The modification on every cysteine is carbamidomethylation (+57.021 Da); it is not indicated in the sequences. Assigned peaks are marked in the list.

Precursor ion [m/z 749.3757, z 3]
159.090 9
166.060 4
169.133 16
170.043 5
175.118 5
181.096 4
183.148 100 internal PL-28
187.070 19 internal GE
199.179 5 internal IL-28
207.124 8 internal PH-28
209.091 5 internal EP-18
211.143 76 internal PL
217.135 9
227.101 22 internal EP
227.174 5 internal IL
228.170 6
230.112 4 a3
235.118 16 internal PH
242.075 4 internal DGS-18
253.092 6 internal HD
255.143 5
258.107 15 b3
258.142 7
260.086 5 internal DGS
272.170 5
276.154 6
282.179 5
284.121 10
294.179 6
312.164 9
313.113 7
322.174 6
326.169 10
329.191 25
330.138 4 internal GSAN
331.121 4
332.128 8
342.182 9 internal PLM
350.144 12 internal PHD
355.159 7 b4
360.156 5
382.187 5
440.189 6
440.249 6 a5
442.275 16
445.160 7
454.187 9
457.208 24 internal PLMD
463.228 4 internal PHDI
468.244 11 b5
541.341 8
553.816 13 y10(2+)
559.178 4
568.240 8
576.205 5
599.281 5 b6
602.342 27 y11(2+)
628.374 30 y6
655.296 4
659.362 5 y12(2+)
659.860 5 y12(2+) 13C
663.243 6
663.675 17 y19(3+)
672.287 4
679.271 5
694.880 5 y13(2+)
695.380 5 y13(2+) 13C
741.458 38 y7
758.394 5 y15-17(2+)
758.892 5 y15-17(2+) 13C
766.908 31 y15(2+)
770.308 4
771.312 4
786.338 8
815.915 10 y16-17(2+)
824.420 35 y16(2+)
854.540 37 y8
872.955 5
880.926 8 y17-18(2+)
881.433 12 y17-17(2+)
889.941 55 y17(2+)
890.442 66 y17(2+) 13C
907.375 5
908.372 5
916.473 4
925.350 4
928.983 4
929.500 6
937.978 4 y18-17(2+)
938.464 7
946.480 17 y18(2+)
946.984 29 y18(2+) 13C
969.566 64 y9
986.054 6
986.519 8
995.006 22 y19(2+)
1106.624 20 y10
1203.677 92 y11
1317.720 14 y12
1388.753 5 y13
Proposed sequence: AGEPLMDGSANPHDILDVLGPK, high, 99%
Mods: none; Theoretical neutral mass: 2245.1049 Da; Error: +0.2 ppm; Matched intensity: 76%; Bonds covered: 13 of 21; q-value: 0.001; From protein: DNA-directed RNA polymerase subunit beta' (rpoC, D8PCU5); Observed mass: 2245.105 Da

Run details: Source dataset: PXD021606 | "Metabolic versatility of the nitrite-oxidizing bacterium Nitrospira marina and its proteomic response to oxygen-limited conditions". Source organism: Nitrospira marina Nb-295. Sample details: strain: Nb-295; material: cells. Proteolysis was carried out with trypsin. Acquired on Q Exactive.